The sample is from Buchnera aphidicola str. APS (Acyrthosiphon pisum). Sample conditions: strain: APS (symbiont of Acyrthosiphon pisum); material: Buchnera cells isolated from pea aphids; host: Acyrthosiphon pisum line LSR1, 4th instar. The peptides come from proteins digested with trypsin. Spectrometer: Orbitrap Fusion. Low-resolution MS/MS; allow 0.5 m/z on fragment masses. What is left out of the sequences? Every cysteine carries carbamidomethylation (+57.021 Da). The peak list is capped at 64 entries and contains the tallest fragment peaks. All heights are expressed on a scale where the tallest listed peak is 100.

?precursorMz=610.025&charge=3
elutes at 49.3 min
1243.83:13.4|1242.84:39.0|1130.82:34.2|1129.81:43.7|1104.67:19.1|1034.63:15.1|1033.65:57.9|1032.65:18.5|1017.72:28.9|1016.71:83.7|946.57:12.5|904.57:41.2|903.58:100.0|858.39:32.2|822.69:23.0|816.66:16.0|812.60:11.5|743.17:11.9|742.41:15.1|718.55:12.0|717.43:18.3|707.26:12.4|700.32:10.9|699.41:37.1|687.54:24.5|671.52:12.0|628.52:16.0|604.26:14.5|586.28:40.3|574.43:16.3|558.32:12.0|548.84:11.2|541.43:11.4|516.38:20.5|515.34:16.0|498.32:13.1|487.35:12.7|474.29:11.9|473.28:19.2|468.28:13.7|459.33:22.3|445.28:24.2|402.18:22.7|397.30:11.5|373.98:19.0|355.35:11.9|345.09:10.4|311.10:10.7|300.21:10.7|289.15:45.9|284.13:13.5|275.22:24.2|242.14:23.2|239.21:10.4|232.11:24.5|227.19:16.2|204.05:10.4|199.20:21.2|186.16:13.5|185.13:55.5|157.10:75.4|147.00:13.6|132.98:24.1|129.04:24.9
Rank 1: IACAGLLLISEIDALKK (near certain)
Chemical formula: C82H146N20O24S
Explained intensity: 59%
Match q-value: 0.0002
Identified fragments:
157.10 a2+
185.13 b2+
275.22 y2+
345.09 b3+
445.28 a5+
459.33 y4+
473.28 b5+
548.84 y15+++
558.32 a6+
574.43 y5+
586.28 b6+
604.26 precursor-H2O+++
687.54 y6+
699.41 b7+
700.32 b7+ 13C
707.26 y13++
742.41 y14++
812.60 b8+
816.66 y7+
822.69 y15++
858.39 y16++
903.58 y8+
904.57 y8+ 13C
1016.71 y9+
1017.72 y9+ 13C
1129.81 y10+
1130.82 y10+ 13C
1242.84 y11+
1243.83 y11+ 13C